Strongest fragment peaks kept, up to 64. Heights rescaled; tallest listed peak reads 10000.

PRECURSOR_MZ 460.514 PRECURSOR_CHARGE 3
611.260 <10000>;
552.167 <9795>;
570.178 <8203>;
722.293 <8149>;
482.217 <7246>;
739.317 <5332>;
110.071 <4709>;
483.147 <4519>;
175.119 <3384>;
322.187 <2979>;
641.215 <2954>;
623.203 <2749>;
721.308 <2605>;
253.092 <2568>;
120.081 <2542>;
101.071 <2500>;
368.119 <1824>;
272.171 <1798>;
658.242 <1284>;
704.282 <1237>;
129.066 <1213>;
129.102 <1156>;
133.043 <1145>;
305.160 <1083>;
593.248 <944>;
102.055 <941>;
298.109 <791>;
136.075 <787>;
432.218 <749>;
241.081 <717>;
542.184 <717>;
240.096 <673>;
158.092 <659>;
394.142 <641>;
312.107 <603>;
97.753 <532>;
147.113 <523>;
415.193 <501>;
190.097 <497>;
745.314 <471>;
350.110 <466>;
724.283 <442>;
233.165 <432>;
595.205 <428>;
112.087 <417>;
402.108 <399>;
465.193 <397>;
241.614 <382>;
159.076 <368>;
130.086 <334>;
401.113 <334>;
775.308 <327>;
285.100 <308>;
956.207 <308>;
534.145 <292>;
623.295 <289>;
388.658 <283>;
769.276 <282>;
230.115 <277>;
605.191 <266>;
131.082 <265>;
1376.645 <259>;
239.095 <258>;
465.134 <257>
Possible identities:
- HDDDSAQEC(+57.02)FR [very strong]
Mods: carbamidomethylation on C9; Molecular formula: C54H78N18O23S; Monoisotopic mass: 1378.5208 Da; Explained intensity: 83%; Bond coverage: 9 of 10; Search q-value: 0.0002; Observed mass: 1378.520 Da; Order not fixed by the main ion series: H1-D2
Fragment matches:
mz,ion
175.12,y1
322.19,y2
482.22,y3
241.61,y3(2+)
611.26,y4
739.32,y5
253.09,b2
368.12,b3
483.15,b4
570.18,b5
641.22,b6
769.28,b7
158.09,y1-NH3
305.16,y2-NH3
465.19,y3-NH3
593.25,y4-H2O
721.31,y5-H2O
722.29,y5-NH3
350.11,b3-H2O
465.13,b4-H2O
552.17,b5-H2O
623.20,b6-H2O
312.11,b6-H2O(2+)
542.18,a5
131.08,int SA-CO
159.08,int SA
101.07,Q immonium
102.06,E immonium
110.07,H immonium
112.09,R-NH3 immonium
120.08,F immonium
133.04,C(cam) immonium

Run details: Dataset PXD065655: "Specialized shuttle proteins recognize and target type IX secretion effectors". The sample originates from Flavobacterium johnsoniae. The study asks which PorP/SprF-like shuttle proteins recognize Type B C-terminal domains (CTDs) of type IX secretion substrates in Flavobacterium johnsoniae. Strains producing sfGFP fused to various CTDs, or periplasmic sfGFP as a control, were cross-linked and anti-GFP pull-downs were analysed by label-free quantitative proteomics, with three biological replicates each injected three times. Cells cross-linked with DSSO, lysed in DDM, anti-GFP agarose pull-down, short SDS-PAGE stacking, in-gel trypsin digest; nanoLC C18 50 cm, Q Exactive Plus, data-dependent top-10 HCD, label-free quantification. Sample conditions: strain: CJ1827 (streptomycin-resistant derivative of ATCC 17061); material: cell lysate; medium: Casitone Yeast Extract (CYE); extract: anti-GFP co-immunoprecipitation after DSSO cross-linking. Enzyme used for proteolysis: trypsin. Acquisition instrument: Q Exactive Plus. Peaks come from MaxQuant's processed lists, in which most multiply charged fragments are given as 1+.